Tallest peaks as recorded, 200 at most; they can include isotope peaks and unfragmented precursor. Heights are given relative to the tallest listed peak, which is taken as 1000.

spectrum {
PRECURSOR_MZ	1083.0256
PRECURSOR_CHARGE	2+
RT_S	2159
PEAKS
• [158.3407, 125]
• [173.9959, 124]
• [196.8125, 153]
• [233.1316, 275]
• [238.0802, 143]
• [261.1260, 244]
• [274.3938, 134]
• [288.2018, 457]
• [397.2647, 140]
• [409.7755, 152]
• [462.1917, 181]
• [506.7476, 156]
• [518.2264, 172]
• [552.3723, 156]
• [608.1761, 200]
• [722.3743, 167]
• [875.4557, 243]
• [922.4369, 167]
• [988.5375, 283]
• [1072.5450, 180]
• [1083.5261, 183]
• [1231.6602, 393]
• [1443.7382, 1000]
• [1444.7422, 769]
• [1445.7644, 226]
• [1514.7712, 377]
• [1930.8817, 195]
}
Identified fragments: y2 +IR = 288.2018; y7 = 875.4557; y8 +I = 988.5375; y11 +SGV = 1231.6602; y13 +PD = 1443.7382; y13++ = 722.3743; y14 +A = 1514.7712; b2 +M(ox)L = 261.1260; a2 = 233.1316; y13 isotope = 1444.7422
Call: M(ox)LAGDFAPDSGVISQEKDIR
Conf.: highly likely
Calculated mass: 2164.0470 Da; Share of listed intensity explained: 60%; Source protein: Probable ATP-binding protein YbiT (Fjoh_1860, A5FIR9); Species: Flavobacterium johnsoniae; Order not shown by the fragments: M1-L2, A3-F6, P8-D9, S10-V12, S14-D18, I19-R20

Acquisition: The biological source of the sample is Flavobacterium johnsoniae UW101. The sample: strain: UW101; extract: SDS-PAGE gel bands, trypsin digest. Peptides were generated by digestion with trypsin. Measurements were performed with Orbitrap Fusion Lumos as the instrument.